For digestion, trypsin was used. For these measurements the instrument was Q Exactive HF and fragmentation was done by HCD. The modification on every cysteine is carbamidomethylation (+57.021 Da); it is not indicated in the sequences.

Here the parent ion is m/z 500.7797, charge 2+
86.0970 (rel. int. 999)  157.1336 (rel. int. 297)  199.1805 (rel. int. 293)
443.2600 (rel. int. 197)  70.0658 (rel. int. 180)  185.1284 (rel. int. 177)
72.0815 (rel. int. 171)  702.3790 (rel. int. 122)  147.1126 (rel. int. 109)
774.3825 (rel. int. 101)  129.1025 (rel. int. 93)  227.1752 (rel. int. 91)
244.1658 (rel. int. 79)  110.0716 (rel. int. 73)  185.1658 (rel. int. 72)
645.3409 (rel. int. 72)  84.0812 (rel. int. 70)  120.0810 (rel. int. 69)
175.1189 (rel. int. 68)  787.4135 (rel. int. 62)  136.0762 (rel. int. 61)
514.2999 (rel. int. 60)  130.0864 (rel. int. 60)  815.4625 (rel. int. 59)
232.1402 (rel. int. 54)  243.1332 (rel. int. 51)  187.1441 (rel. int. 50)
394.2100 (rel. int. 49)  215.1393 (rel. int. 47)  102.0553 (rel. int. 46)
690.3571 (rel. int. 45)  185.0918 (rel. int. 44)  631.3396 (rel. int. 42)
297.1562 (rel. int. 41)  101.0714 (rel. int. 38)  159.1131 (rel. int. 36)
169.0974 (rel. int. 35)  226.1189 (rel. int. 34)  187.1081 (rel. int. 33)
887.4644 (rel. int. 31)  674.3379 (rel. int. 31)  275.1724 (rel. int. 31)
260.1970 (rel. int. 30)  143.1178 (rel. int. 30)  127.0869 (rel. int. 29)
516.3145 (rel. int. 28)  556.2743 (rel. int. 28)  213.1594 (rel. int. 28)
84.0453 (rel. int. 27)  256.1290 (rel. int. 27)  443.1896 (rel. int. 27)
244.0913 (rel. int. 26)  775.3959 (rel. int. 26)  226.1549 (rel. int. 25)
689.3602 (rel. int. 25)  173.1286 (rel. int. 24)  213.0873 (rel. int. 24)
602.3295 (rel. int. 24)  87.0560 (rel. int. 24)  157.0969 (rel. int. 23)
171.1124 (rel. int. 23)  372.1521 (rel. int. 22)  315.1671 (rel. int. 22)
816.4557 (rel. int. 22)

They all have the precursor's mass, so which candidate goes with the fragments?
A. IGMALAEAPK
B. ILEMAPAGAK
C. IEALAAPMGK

B
b and y ions with a match: 4 for A, 8 for B and 3 for C.

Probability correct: 99%
Labelled peaks:
* 147.1126 = y1
* 275.1724 = y3
* 443.2600 = y5
* 514.2999 = y6
* 645.3409 = y7
* 774.3825 = y8
* 887.4644 = y9
* 227.1752 = b2
* 129.1025 = y1-H2O
* 130.0864 = y1-NH3
* 199.1805 = a2
* 169.0974 = int. AP
* 215.1393 = int. LE-CO
* 226.1189 = int. PAG
* 243.1332 = int. LE
* 297.1562 = int. APAG
* 70.0658 = Imm-P
* 84.0453 = Imm-E-H2O
* 84.0812 = Imm-K-NH3
* 86.0970 = Imm-L/I
* 102.0553 = Imm-E
Probable second peptide in the scan: ALIADQQLK (2+), giving b2 185.1284, y2 260.1970, y4 516.3145, y5 631.3396, y6 702.3790, y7 815.4625